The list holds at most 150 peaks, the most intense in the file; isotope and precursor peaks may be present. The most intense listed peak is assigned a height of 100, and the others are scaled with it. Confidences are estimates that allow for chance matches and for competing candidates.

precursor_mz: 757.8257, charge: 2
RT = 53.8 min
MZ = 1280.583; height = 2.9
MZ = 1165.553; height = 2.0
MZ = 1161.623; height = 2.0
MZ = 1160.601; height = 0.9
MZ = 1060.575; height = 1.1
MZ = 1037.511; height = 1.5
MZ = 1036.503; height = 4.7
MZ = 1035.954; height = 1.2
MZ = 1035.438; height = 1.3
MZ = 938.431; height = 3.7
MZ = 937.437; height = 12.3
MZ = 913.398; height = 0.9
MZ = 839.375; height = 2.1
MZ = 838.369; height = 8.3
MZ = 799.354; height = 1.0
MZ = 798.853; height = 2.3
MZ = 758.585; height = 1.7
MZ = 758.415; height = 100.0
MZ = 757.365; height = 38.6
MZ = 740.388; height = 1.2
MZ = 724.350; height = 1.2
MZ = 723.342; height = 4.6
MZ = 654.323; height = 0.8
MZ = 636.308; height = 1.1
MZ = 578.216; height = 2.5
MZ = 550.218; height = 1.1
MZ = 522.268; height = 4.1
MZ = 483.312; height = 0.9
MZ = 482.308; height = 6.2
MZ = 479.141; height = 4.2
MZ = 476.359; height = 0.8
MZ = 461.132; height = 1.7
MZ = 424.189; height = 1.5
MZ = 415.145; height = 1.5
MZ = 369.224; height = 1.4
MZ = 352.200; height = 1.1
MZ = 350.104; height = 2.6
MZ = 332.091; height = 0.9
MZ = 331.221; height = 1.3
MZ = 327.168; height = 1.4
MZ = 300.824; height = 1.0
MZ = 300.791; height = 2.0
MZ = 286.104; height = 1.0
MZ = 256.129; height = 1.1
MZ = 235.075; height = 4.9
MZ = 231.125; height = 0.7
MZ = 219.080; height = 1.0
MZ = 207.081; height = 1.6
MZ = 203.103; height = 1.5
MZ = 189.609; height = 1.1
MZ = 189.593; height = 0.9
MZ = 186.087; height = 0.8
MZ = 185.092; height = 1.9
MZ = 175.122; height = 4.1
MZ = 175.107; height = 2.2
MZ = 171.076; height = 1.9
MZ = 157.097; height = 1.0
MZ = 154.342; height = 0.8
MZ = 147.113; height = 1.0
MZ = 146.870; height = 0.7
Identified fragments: 175.122: y1 | 522.268: y4 | 636.308: y5 | 723.342: y6 | 838.369: y7 | 937.437: y8 | 1036.503: y9 | 1165.553: y10 | 1280.583: y11 | 235.075: b2 | 350.104: b3 | 479.141: b4 | 578.216: b5 | 171.076: b2-64 | 286.104: b3-64 | 332.091: b3-18 | 415.145: b4-64 | 461.132: b4-18 | 207.081: a2 | 550.218: a5 | 724.350: y6 M+1 | 839.375: y7 M+1 | 1037.511: y9 M+1
Peptide: M[+15.9949]SDEVVDSNPYSR
Conf.: 99%
Explained intensity: 28% | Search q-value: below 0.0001 | Protein match: Ubiquitin-like modifier-activating enzyme 5 (Uba5, Q5M7A4) | Position in protein: 41-53 | Observed mass: 1513.637 Da | Stretches of unproven order: M1-S2, P10-S12

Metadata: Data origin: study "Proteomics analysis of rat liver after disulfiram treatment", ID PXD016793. Sample from Rattus norvegicus. Sample details: strain: Sprague-Dawley; material: liver; treatment: disulfiram; dose: 100 mg/kg body weight; medium: standard diet; time: 12 weeks. The protein sample was treated with trypsin for digestion. Instrument used: Q Exactive. Fragmentation used: HCD.